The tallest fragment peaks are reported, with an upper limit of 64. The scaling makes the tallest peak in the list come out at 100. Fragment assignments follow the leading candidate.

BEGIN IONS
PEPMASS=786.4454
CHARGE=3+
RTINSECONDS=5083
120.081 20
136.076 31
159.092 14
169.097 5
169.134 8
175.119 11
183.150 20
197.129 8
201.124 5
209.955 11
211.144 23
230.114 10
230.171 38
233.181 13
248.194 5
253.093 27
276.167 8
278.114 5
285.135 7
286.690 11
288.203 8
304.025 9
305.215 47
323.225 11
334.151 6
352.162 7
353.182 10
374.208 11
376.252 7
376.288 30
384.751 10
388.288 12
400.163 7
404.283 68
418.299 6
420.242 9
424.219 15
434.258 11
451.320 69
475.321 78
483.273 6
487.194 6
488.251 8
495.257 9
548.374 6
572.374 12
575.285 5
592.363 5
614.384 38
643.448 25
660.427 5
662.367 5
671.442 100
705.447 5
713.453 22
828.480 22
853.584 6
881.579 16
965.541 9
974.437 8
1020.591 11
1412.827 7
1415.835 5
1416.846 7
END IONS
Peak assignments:
- 671.44: b4
- 475.32: b2
- 451.32: y1
- 404.28: b1
- 305.22: intact tag
- 614.38: y2
- 136.08: immonium Y
- 376.29: a1
- 253.09: internal HD
- 643.45: a4
- 211.14: internal PL
- 828.48: y4
- 713.45: y3
- 120.08: immonium F
- 183.15: internal PL-28
- 881.58: b6
- 572.37: b3
- 374.21: internal PLY
- 965.54: y5
- 169.13: internal PV-28
- 488.25: internal PLYN
- 197.13: internal PV
- 285.14: internal FH
- 400.16: internal FHD
- 352.16: internal HDV
- 487.19: internal SFHD
- 483.27: y5^2
- 853.58: a6
- 278.11: internal YN
- 575.29: internal PLYNS
- 169.10: internal AP
Top hit: (tmtpro)-VAPVPLYNSFHDVYK(tmtpro)
Estimated confidence: almost certain, 99%
Calculated monoisotopic mass: 2356.3076 Da; Precursor mass error: +2.8 ppm; Explained intensity: 70%; Bond coverage: 10 of 14; From protein: Kynureninase (Kynu, P70712); Protein positions: 435-449; Order not fixed by the main ion series: P5-L6, Y7-F10

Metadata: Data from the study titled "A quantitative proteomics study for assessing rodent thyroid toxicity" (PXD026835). Organism of origin: Rattus norvegicus. Conditions of this sample: strain: Wistar (RjHan:WI), male; material: liver; fraction: 1. The digesting enzyme was trypsin. Instrument = Q Exactive HF; fragmentation = HCD.